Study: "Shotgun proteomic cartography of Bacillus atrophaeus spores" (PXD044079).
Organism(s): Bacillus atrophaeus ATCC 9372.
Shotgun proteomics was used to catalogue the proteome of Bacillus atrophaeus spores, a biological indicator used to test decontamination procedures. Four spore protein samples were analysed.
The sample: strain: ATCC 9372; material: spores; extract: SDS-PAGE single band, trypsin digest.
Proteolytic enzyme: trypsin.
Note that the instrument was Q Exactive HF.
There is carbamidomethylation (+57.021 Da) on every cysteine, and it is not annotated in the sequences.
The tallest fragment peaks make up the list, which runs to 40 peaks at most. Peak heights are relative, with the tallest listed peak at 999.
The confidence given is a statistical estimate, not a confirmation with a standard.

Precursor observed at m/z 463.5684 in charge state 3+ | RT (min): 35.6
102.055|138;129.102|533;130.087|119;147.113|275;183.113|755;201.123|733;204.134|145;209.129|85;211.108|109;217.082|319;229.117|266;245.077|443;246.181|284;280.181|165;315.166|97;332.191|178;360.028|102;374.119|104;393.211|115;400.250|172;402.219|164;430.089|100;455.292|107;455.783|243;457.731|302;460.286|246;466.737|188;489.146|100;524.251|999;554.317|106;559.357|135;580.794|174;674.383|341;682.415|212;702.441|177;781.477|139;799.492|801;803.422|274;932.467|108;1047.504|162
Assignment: EVIDEEDVKQGK
How sure: 99%
Elemental formula: C58H97N15O24
Precursor mass error: +0.2 ppm
Matched intensity: 68%
From protein: Metalloprotease (BATR1942_06230, A0ABM5LWT2)
Protein positions: 247-258
Precursor neutral mass: 1387.683 Da
Assignments:
y9²⁺ 524.25
a2 201.12
y1-H2O 129.10
DE internal 245.08
y6 674.38
DE-CO internal 217.08
y8-H2O²⁺ 457.73
y1 147.11
y7 803.42
b2 229.12
y4 460.29
y8²⁺ 466.74
y3 332.19
y10²⁺ 580.79
y5²⁺ 280.18
y7²⁺ 402.22
y9 1047.50
y2 204.13
a1 102.06
y5 559.36
y1-NH3 130.09
y7-H2O²⁺ 393.21
b2-H2O 211.11
y8 932.47
DEE internal 374.12
DEED internal 489.15
y3-NH3 315.17
Apparently also in the isolation window: KPTLIEVK/2 at m/z 464.30, with y2 246.18, b6 682.42, y6 702.44, b7 781.48, y7 799.49